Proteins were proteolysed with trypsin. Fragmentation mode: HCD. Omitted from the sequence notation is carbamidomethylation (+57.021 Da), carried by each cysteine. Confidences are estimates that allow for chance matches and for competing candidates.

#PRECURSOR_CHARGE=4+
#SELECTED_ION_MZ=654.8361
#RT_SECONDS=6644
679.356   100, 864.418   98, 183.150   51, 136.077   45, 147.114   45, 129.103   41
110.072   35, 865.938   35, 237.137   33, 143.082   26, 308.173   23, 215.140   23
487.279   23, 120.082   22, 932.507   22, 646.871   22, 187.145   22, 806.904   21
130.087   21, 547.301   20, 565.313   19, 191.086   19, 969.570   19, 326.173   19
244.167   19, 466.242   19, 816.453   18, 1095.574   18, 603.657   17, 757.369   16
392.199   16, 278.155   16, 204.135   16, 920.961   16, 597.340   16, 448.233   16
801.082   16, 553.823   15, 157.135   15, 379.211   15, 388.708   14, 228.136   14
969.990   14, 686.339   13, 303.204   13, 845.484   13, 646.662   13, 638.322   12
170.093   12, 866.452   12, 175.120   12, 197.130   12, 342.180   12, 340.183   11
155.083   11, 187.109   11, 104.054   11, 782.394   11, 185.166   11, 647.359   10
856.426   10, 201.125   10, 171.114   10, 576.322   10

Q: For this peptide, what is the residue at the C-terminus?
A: K, lysine.

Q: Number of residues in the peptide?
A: Length: 25 residues.

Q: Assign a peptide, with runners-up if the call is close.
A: VHAASVNPIDVNMRSGYGATALNMK
Reliability: very strong, 98%

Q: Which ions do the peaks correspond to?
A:
104.054  immonium M
110.072  immonium H
129.103  y1-H2O+
130.087  y1-NH3+
136.077  immonium Y
143.082  internal-AA
147.114  y1+
187.109  internal-SV
228.136  internal-LN
237.137  b2+
278.155  y2+
308.173  b3+
326.173  internal-PID
340.183  b7++
379.211  b4+
388.708  b8++
392.199  y3+
448.233  b5-H2O+
466.242  b5+
547.301  b6-H2O+
565.313  b6+
576.322  y5+
646.662  y18+++
679.356  b7+
757.369  y14++
806.904  y15++
864.418  y16++
920.961  y17++

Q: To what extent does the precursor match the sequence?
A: Using the theoretical m/z of 654.8310, one obtains an error of +7.8 ppm.

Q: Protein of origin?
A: NAD(P)H oxidoreductase RTN4IP1, mitochondrial (RTN4IP1, Q8WWV3), residues 78 to 102.